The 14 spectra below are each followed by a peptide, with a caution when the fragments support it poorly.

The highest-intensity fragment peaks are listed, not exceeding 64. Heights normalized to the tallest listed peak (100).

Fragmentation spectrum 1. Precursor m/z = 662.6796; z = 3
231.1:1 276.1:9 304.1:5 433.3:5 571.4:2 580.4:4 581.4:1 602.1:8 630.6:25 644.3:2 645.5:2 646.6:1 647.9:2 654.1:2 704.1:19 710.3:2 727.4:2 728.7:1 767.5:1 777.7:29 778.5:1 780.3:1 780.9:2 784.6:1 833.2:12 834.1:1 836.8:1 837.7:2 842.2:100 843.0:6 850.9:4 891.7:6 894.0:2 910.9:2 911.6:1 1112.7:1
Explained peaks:
* 276.1 = a2
* 304.1 = b2
* 433.3 = b3
* 580.4 = b4
* 581.4 = b4 isotope
* 602.1 = y11++
* 630.6 = y12++
* 704.1 = y13++
* 727.4 = b5
* 777.7 = y14++
* 833.2 = y15-H2O++
* 842.2 = y15++
* 891.7 = y16++
Best candidate: [Carbamidomethyl]-FVEFFGPGVQHLPLADR [35%]

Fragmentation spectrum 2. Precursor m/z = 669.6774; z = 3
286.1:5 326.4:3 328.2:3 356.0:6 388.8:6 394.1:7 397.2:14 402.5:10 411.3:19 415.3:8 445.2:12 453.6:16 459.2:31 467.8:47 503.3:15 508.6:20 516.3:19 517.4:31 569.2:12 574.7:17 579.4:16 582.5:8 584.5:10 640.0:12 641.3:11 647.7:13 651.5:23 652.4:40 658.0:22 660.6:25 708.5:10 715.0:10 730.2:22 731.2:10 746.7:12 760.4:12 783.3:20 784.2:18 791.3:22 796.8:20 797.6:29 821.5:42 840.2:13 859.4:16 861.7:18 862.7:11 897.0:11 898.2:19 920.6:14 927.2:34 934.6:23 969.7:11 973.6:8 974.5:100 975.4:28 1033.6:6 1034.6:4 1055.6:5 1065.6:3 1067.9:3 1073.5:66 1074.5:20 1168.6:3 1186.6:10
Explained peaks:
* 286.1 = y2
* 397.2 = y3-H2O
* 411.3 = b7++
* 415.3 = y3
* 467.8 = b8++
* 508.6 = b9-H2O++
* 516.3 = y4
* 517.4 = b9++
* 579.4 = b5
* 658.0 = y11++
* 715.0 = y12++
* 746.7 = b13++
* 821.5 = b7
* 859.4 = y7
* 861.7 = b15++
* 927.2 = b16++
* 934.6 = b8
* 974.5 = y8
* 975.4 = y8 isotope
* 1033.6 = b9
* 1034.6 = b9 isotope
* 1055.6 = y9-H2O
* 1073.5 = y9
* 1074.5 = y9 isotope
* 1168.6 = y10-H2O
* 1186.6 = y10
Best candidate: AR[Label:13C(6)15N(4)]DLINQLVDEDVTEMK[Label:13C(6)15N(2)] [99%]

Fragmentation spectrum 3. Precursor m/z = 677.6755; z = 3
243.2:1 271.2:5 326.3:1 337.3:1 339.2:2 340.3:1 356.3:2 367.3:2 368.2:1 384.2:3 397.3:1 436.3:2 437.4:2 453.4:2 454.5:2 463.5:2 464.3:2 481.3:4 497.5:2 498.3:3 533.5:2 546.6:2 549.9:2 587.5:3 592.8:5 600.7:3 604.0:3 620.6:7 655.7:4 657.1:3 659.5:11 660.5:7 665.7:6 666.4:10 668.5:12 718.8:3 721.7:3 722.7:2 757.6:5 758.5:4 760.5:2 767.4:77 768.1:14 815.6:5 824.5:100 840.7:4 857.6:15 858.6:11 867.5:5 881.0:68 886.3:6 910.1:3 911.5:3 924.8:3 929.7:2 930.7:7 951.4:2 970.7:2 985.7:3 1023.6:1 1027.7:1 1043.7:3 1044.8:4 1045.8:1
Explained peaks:
* 271.2 = b3
* 384.2 = b4
* 481.3 = b5-NH3
* 498.3 = b5
* 604.0 = y11++
* 718.8 = y13++
* 767.4 = y14++
* 824.5 = y15++
* 867.5 = b17++
* 881.0 = y16++
* 930.7 = y17++
Best candidate: GNVINPDDIVQSHGADTLR[Label:13C(6)15N(4)] [90%]

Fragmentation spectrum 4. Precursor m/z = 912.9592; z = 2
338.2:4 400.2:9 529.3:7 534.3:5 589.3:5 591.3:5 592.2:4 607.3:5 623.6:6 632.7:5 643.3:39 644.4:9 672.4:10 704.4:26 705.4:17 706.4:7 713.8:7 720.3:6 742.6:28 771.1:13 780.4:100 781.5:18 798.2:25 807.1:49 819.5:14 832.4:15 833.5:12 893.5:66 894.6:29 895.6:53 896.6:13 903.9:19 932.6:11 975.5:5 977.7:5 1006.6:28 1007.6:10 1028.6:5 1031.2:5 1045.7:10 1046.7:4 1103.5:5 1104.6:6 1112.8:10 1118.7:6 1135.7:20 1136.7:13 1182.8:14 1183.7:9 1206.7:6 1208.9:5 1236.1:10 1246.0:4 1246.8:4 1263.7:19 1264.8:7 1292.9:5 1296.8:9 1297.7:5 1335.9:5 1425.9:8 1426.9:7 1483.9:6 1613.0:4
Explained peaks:
* 400.2 = y3
* 529.3 = y4
* 534.3 = a5
* 643.3 = y5
* 644.4 = y5 isotope
* 672.4 = b6-H2O
* 742.6 = y12++
* 780.4 = y6
* 781.5 = y6 isotope
* 798.2 = y13-H2O++
* 807.1 = y13++
* 819.5 = b7
* 893.5 = y7
* 894.6 = y7 isotope
* 903.9 = p-H2O++
* 932.6 = b8
* 1006.6 = y8
* 1007.6 = y8 isotope
* 1028.6 = b9-NH3
* 1045.7 = b9
* 1046.7 = b9 isotope
* 1118.7 = y9-NH3
* 1135.7 = y9
* 1136.7 = y9 isotope
* 1182.8 = b10
* 1183.7 = b10 isotope
* 1263.7 = y10
* 1264.8 = y10 isotope
* 1296.8 = b11
* 1297.7 = b11 isotope
* 1425.9 = b12
* 1483.9 = y12
Best candidate: VIEGYQEIIHNESQR[Label:13C(6)15N(4)] [99%]

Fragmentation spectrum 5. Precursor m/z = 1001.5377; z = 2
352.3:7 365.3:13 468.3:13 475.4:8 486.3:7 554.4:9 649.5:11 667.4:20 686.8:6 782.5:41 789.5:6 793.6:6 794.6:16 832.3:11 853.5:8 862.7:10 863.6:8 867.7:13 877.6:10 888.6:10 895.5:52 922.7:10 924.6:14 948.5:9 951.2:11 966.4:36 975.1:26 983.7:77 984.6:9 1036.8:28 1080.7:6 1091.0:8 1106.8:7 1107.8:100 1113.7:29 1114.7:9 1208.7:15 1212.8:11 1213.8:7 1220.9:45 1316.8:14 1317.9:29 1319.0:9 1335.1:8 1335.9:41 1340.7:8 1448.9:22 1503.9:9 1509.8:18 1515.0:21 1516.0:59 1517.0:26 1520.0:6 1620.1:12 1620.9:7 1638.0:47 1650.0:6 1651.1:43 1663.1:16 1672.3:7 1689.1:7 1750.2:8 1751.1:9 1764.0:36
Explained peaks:
* 352.3 = b3
* 365.3 = y3
* 475.4 = y4-H2O
* 554.4 = b5
* 649.5 = b6-H2O
* 667.4 = b6
* 782.5 = b7
* 794.6 = y7
* 867.7 = a8
* 877.6 = b8-H2O
* 895.5 = b8
* 922.7 = y8
* 924.6 = b17++
* 948.5 = b9-H2O
* 951.2 = y17++
* 966.4 = b9
* 1036.8 = y9
* 1080.7 = b10
* 1107.8 = y10
* 1208.7 = b11
* 1220.9 = y11
* 1317.9 = y12-H2O
* 1319.0 = y12-H2O isotope
* 1335.9 = y12
* 1448.9 = y13
* 1509.8 = b14
* 1620.1 = b15-H2O
* 1638.0 = b15
* 1651.1 = y15
* 1764.0 = y16
Best candidate: THLSDLDIANQSTLQPIK[Label:13C(6)15N(2)] [99%]

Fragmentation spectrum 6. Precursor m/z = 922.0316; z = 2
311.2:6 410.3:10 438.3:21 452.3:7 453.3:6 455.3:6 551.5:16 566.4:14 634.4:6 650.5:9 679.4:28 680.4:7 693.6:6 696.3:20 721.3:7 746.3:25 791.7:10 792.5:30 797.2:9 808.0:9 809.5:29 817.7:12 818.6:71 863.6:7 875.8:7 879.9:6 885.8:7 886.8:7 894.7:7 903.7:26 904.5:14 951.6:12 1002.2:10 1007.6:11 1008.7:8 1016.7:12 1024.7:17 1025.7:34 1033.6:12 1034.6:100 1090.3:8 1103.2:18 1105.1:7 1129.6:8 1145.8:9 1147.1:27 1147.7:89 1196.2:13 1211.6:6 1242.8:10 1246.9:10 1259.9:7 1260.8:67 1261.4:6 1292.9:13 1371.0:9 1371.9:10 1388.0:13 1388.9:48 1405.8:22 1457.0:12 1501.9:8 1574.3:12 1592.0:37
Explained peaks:
* 438.3 = y3 or b5-NH3
* 455.3 = b5
* 551.5 = y4
* 566.4 = b6-NH3
* 679.4 = b7-NH3
* 680.4 = b7-NH3 isotope
* 696.3 = b7
* 792.5 = b8-NH3
* 809.5 = b8
* 818.6 = y7
* 863.6 = y16-H2O++
* 1007.6 = b10-H2O
* 1008.7 = b10-H2O isotope
* 1025.7 = b10
* 1034.6 = y9
* 1129.6 = y10-H2O
* 1147.7 = y10
* 1242.8 = y11-H2O
* 1260.8 = y11
* 1292.9 = b13
* 1388.9 = y12
* 1405.8 = b14
* 1501.9 = y13
* 1592.0 = b15
Best candidate: VGNALQLLDTPGILWPK[Label:13C(6)15N(2)] [99%]

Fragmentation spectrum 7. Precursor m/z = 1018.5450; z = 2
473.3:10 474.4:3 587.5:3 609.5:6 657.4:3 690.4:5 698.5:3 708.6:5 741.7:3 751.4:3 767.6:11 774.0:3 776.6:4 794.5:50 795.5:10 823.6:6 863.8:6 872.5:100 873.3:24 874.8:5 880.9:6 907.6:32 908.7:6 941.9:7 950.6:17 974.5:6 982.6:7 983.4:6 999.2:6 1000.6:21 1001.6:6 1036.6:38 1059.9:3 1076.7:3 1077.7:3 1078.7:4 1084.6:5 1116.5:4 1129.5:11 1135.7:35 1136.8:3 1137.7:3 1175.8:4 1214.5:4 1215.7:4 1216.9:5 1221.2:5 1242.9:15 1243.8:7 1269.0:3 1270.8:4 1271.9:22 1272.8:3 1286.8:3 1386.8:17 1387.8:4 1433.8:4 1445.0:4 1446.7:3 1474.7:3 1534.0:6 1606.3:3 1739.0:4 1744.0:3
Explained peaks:
* 767.6 = y13++
* 776.6 = y7-H2O
* 794.5 = y7
* 795.5 = y7 isotope
* 872.5 = y15++
* 907.6 = y8
* 908.7 = y8 isotope
* 982.6 = b8-H2O
* 1000.6 = b8
* 1001.6 = b8 isotope
* 1036.6 = y9
* 1129.5 = b9
* 1135.7 = y10
* 1136.8 = y10 isotope
* 1242.9 = b10
* 1243.8 = b10 isotope
* 1271.9 = y11
* 1272.8 = y11 isotope
* 1386.8 = y12
* 1387.8 = y12 isotope
* 1534.0 = y13
* 1739.0 = b15
* 1744.0 = y15
Best candidate: YEPLFDK[Label:13C(6)15N(2)]VELPNGVELR[Label:13C(6)15N(4)] [99%]

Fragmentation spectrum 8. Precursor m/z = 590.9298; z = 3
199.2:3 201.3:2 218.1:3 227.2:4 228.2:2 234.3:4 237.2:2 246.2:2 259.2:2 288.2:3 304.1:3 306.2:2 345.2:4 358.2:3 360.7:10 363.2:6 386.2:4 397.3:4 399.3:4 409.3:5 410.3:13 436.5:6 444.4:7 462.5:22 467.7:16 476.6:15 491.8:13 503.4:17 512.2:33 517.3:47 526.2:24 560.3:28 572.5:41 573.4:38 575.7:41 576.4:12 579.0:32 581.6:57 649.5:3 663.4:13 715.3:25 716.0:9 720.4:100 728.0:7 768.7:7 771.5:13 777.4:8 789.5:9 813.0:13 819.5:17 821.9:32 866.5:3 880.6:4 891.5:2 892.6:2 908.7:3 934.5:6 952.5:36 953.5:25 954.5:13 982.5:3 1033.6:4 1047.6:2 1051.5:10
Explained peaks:
* 201.3 = y2-NH3
* 218.1 = y2
* 360.7 = y6++
* 410.3 = y7++
* 467.7 = b8-H2O++
* 476.6 = b8++
* 491.8 = y8++
* 517.3 = b9-H2O++
* 526.2 = b9++
* 560.3 = y5
* 663.4 = b11++
* 720.4 = y6
* 771.5 = y12++
* 777.4 = b13++
* 789.5 = b7
* 813.0 = b14++ or y13-H2O++
* 819.5 = y7
* 821.9 = y13++
* 934.5 = b8-H2O
* 952.5 = b8
* 953.5 = b8 isotope
* 982.5 = y8
* 1033.6 = b9-H2O
* 1051.5 = b9
Best candidate: GATSH[Carbamidomethyl]YDYVC[Carbamidomethyl]NEVAK [55%] / GATSHYD[Carbamidomethyl]YVC[Carbamidomethyl]NEVAK [15%]
Positional isomers that this scan does not fully resolve.

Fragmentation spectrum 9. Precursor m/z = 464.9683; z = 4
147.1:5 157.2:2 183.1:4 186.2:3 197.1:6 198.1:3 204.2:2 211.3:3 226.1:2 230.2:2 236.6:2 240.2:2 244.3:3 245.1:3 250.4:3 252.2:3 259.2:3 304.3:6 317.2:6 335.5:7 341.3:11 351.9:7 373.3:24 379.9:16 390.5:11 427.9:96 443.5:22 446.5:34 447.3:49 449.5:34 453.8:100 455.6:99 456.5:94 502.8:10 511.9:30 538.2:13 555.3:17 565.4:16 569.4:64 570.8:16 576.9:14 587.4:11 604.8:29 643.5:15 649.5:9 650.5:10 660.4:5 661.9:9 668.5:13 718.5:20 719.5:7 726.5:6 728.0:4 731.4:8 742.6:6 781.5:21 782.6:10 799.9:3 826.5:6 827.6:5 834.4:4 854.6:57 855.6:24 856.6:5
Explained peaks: -
Best candidate: no reliable match

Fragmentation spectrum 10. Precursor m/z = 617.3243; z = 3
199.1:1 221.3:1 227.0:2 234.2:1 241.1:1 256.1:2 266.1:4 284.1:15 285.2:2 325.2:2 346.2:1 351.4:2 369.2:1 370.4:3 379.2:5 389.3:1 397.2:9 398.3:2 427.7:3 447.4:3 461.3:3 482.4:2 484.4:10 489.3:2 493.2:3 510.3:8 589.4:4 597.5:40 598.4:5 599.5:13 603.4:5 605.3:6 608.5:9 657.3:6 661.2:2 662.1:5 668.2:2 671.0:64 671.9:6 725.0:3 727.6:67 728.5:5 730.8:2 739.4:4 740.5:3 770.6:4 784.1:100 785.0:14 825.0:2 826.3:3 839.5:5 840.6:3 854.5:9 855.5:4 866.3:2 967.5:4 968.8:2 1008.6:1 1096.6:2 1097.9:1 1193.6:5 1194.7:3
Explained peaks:
* 234.2 = y2
* 266.1 = b2-H2O
* 284.1 = b2
* 379.2 = b3-H2O
* 397.2 = b3
* 398.3 = b3 isotope
* 427.7 = y7++
* 461.3 = y4
* 484.4 = y8++
* 493.2 = b4-NH3
* 510.3 = b4
* 597.5 = y10++
* 657.3 = b5
* 671.0 = y11++
* 727.6 = y12++
* 739.4 = y6
* 784.1 = y13++
* 854.5 = y7
* 855.5 = y7 isotope
* 967.5 = y8
* 1096.6 = y9
* 1193.6 = y10
* 1194.7 = y10 isotope
Best candidate: [Delta:H(2)C(2)]-EQLIFPEIDYDKVSK [80%]

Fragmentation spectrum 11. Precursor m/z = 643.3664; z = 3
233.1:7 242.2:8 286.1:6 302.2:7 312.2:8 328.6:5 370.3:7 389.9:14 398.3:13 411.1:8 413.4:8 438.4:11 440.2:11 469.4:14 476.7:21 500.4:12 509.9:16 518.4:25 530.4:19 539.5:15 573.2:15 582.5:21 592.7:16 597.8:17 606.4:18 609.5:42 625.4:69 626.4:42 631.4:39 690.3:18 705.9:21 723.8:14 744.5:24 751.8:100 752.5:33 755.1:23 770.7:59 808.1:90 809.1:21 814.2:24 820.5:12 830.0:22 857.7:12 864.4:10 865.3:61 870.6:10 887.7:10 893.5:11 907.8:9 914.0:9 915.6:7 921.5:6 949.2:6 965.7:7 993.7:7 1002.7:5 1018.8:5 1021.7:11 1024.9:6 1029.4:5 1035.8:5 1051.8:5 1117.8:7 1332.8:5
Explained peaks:
* 242.2 = a2
* 370.3 = a3
* 398.3 = b3
* 438.4 = b8-H2O++
* 469.4 = b4
* 500.4 = y5-H2O
* 518.4 = y5 or y9++
* 582.5 = b5
* 625.4 = y11++
* 631.4 = y6
* 705.9 = b12++
* 744.5 = y7
* 752.5 = a7
* 770.7 = b13++
* 830.0 = y15++
* 870.6 = y16-H2O++
* 893.5 = b8
* 1021.7 = b9
* 1035.8 = y9
Best candidate: [Carbamidomethyl]-IVQALPTIQYIIEQGGK [75%]

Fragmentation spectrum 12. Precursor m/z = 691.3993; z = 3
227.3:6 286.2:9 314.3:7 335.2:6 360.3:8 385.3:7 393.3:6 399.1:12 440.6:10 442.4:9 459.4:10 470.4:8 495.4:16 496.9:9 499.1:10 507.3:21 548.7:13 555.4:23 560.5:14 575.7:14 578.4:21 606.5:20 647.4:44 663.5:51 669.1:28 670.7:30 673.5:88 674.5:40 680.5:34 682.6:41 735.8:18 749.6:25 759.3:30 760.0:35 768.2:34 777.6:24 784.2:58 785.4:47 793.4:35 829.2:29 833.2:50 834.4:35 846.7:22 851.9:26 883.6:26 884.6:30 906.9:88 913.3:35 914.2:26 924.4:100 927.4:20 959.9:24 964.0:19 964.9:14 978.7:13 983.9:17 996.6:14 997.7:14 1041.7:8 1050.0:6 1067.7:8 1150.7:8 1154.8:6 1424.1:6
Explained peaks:
* 286.2 = b3
* 385.3 = b4
* 393.3 = y4-NH3
* 442.4 = b9++
* 507.3 = y5
* 606.5 = y6
* 759.3 = y8-H2O
* 777.6 = y8
* 883.6 = b9
* 959.9 = b20++
* 1067.7 = b11
Best candidate: TAIVEGLAQAIVEGNVPAAIK[Label:13C(6)15N(2)] [80%]

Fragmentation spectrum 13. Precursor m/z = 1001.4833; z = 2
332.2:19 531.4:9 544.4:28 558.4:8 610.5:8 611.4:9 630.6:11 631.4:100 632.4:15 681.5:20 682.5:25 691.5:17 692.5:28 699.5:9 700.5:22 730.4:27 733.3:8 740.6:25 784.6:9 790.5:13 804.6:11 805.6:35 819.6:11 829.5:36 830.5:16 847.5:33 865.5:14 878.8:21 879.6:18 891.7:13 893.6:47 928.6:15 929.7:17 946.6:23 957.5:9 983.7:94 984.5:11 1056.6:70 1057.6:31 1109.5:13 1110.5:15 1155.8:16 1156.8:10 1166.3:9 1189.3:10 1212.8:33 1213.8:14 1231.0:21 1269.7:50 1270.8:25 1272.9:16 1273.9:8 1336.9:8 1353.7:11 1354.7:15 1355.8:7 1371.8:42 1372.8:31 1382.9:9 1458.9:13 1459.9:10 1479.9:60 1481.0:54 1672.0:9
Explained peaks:
* 332.2 = y2
* 544.4 = y4
* 631.4 = y5
* 632.4 = y5 isotope
* 730.4 = y6
* 733.3 = b7
* 740.6 = y13++
* 790.5 = b8
* 819.6 = a9
* 829.5 = b9-H2O
* 847.5 = b9
* 891.7 = y16++
* 893.6 = y7
* 928.6 = b10-H2O
* 946.6 = b10
* 1056.6 = y8
* 1057.6 = y8 isotope
* 1109.5 = b11
* 1155.8 = y9
* 1156.8 = y9 isotope
* 1212.8 = y10
* 1213.8 = y10 isotope
* 1269.7 = y11
* 1270.8 = y11 isotope
* 1353.7 = b13-H2O
* 1354.7 = b13-NH3
* 1355.8 = b13-NH3 isotope
* 1371.8 = b13
* 1372.8 = b13 isotope
* 1382.9 = y12
* 1458.9 = b14
* 1459.9 = b14 isotope
* 1479.9 = y13
* 1481.0 = y13 isotope
Best candidate: GYSTNPLGGVYYVSPDFR[Label:13C(6)15N(4)] [99%]

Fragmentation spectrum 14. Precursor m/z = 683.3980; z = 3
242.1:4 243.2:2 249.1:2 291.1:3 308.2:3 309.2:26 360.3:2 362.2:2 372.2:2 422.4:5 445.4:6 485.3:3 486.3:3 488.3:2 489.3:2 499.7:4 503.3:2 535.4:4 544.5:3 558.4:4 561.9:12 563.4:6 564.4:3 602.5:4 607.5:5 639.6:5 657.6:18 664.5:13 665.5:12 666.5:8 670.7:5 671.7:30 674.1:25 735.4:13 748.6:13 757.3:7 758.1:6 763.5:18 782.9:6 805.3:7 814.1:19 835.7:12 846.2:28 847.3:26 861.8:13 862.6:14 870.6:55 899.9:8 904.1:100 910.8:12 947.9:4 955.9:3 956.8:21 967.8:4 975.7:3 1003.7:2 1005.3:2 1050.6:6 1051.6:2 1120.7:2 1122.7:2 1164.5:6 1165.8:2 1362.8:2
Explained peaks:
* 291.1 = y3-H2O
* 309.2 = y3
* 422.4 = y4
* 535.4 = y5
* 602.5 = b5-H2O
* 657.6 = y12++
* 735.4 = b6
* 748.6 = y7
* 814.1 = b14++
* 835.7 = y15++
* 870.6 = b15++
* 956.8 = y17++
* 1050.6 = b9
* 1051.6 = b9 isotope
* 1164.5 = b10
Best candidate: K[Label:13C(6)15N(2)]LQLEDVSENK[Label:13C(6)15N(2)]NVIIPGK[Label:13C(6)15N(2)] [99%]

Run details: Sample organism: Staphylococcus aureus subsp. aureus str. Newman. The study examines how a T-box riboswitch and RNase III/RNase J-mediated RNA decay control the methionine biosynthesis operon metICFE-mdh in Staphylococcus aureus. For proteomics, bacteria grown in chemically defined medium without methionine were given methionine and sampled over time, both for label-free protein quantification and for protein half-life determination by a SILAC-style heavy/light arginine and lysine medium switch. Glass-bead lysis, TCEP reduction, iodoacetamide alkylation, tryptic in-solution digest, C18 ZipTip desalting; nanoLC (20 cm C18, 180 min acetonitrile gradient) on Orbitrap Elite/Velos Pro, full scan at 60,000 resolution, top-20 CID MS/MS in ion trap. The sample was digested using trypsin. Low-resolution MS/MS; allow 0.5 m/z on fragment masses.